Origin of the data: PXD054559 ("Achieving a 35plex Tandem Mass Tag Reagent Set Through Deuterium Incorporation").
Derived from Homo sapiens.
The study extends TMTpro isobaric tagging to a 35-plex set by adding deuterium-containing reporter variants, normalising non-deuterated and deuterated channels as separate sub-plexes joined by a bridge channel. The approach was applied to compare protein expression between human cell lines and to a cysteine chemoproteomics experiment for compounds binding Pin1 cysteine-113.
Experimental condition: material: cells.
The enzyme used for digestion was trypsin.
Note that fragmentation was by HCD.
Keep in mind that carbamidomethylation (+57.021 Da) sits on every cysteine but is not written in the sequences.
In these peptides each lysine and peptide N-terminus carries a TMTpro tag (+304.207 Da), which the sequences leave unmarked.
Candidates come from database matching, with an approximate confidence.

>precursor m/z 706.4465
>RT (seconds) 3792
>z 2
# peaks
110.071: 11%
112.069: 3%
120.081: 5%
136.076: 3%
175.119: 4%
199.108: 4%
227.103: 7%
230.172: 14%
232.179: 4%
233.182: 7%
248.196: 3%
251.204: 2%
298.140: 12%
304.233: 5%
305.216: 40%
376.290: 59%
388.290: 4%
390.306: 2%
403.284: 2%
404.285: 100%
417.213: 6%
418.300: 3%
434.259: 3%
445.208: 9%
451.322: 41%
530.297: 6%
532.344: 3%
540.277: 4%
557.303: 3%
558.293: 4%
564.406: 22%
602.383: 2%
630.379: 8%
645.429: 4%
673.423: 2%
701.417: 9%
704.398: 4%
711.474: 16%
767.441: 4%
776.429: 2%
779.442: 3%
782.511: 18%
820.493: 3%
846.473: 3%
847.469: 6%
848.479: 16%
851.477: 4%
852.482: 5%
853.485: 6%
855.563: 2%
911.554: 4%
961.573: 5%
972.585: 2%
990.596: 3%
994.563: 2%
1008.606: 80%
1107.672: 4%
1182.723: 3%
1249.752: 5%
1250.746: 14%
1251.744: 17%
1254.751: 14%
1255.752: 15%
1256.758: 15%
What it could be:
1. VPEAFLK, 99%
Formula: C55[13C]14H112N10[15N]4O16 | Calculated monoisotopic mass: 1410.8732 Da | Explained intensity: 68% | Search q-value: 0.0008 | From protein: NAD(P)H oxidoreductase RTN4IP1, mitochondrial (RTN4IP1, Q8WWV3) | Location: 375-381 | Species: Homo sapiens | Observed mass: 1410.878 Da | Order not fixed by the main ion series: none
Assignments:
y1: 451.32
y2: 564.41
y3: 711.47
y4: 782.51
y5: 911.55
y6: 1008.61
b1: 404.29
b3: 630.38
b4: 701.42
b5: 848.48
b6: 961.57
y6-18: 990.60
a1: 376.29
a3: 602.38
a4: 673.42
a5: 820.49
int. PE-28: 199.11
int. PE: 227.10
int. PEA: 298.14
int. PEAF: 445.21
int. PEAFL: 558.29
imm(F): 120.08
tag ion: 305.22